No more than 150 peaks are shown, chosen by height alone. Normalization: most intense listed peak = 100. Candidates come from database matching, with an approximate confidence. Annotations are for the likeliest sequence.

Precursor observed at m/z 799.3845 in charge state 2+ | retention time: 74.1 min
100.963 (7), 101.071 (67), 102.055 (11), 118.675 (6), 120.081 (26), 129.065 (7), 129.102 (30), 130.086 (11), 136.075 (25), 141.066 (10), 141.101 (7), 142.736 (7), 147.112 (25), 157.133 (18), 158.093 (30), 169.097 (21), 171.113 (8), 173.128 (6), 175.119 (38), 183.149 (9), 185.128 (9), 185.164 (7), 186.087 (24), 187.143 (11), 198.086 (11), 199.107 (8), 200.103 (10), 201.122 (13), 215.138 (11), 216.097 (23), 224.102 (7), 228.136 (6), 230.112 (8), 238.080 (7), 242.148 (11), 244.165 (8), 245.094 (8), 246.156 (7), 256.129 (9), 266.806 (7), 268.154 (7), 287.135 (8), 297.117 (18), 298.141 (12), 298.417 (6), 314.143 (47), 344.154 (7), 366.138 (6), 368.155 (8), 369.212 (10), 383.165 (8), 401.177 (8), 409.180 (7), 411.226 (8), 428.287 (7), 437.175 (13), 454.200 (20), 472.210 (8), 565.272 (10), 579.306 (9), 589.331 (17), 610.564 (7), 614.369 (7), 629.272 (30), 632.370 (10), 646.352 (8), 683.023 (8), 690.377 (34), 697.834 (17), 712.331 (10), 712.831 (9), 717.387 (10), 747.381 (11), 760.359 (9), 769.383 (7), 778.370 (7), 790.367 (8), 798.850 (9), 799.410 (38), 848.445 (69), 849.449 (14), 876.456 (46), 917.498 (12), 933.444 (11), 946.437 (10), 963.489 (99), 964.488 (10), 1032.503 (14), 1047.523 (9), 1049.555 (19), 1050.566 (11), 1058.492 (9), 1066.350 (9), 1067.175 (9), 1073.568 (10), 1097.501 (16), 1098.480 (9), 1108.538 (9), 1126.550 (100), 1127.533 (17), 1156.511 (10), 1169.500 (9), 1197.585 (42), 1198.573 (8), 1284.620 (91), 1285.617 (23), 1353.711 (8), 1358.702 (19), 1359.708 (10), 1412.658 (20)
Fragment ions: 101.071 [imm. Q]; 102.055 [imm. E]; 136.075 [imm. Y]; 158.093 [a2]; 175.119 [y1]; 186.087 [b2]; 198.086 [internal-QS-H2O]; 200.103 [internal-AQ]; 216.097 [internal-QS]; 287.135 [internal-AQS]; 297.117 [b3-NH3]; 314.143 [b3]; 383.165 [b4-H2O]; 401.177 [b4]; 454.200 [b5-H2O]; 472.210 [b5]; 589.331 [y5]; 690.377 [y6]; 697.834 [y12-H2O²⁺]; 876.456 [y7]; 963.489 [y8]; 964.488 [y8 isotope]; 1108.538 [y9-H2O]; 1126.550 [y9]; 1197.585 [y10]; 1284.620 [y11]; 1285.617 [y11 isotope]
Peptide matches:
1. NAQSAYSWTSEVVR: 0.99
Modified residues: none
Calculated mass: 1596.7532 Da
Share of listed intensity explained: 47%
Cleavages seen: 9 of 13
Precursor neutral mass: 1596.754 Da
Order taken from the database: N1-A2, S10-V13

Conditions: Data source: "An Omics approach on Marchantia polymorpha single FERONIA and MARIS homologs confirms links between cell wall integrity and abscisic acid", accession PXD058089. Organism of origin: Marchantia polymorpha. The sample: run type: fraction series; material: thallus with rhizoids; pooled conditions: Tak-1, Tak-2, Mpfer-1, Mpmri-1; extract: strong cation exchange fractionation; fraction: SCX fraction 6. Peptides were generated by digestion with trypsin. Mass spectrometer Q Exactive Plus, fragmentation HCD.